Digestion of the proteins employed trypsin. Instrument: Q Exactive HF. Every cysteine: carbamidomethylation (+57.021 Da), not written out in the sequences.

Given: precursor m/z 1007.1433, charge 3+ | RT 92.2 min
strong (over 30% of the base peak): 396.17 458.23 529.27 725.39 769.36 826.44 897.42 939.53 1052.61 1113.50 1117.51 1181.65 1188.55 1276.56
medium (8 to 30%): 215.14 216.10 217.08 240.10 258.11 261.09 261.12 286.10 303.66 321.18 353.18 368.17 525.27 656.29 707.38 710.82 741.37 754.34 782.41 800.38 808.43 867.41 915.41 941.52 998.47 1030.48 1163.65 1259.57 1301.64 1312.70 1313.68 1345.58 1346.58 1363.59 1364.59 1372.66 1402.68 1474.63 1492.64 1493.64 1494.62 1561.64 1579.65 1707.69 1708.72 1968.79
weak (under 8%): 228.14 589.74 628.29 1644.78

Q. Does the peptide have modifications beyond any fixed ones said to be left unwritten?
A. Yes, list cyclisation to pyroglutamate on the N-terminus.

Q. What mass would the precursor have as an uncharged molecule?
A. It comes to 3018.408 Da, via (m/z − 1.00728) × 3.

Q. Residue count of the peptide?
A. Residue count: 26.

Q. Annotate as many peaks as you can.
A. {"y3+": 321.18, "y4+": 458.23, "y5+": 529.27, "y7+": 725.39, "y8+": 826.44, "y9+": 939.53, "y10+": 1052.61, "y11+": 1181.65, "y12+": 1312.70, "b3+": 396.17, "b5+": 656.29, "b6+": 769.36, "b7+": 897.42, "b8+": 998.47, "b9+": 1113.50, "b10+": 1276.56, "b11+": 1363.59, "b12+": 1492.64, "b13+": 1579.65, "y7-H2O+": 707.38, "y8-H2O+": 808.43, "y11-H2O+": 1163.65, "y20-NH3++": 1117.51, "y24-NH3++": 1372.66, "b11-H2O+": 1345.58, "b11-NH3+": 1346.58, "b12-H2O+": 1474.63, "a3+": 368.17, "a5+": 628.29, "a6+": 741.37, "int IT": 215.14, "int SQ": 216.10, "int TD": 217.08, "int ME": 261.09, "int PY": 261.12, "b11+ isotope": 1364.59, "b12+ isotope": 1493.64}

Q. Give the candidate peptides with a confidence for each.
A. (-17.03)-QFHPYIQTDYSESQMELITPVAHSSK (confidence 0.99)

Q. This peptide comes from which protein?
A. Glutathione biosynthesis bifunctional protein GshAB (gshAB, Q8DW15), residues 50 to 75.

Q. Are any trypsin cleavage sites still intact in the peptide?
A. None present.